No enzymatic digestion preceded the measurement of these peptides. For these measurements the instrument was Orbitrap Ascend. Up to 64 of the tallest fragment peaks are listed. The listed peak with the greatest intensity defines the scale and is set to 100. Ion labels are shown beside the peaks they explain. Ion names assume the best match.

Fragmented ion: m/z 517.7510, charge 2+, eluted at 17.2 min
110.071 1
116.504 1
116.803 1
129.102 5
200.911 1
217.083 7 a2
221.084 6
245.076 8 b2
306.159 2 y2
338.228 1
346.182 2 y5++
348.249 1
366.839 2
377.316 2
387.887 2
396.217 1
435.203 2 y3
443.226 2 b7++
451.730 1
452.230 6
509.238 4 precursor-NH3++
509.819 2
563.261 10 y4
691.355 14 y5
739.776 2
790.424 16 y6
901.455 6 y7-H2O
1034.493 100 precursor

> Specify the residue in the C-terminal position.
Methionine, i.e. M.

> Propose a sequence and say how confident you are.
DEVKQERM - 99%

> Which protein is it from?
Transcription initiation protein SPT3 homolog (SUPT3H, O75486), residues 160 to 167.

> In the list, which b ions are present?
b2 and b7.

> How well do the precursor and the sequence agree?
The mass error is +1.2 ppm, as the calculated m/z is 517.7504.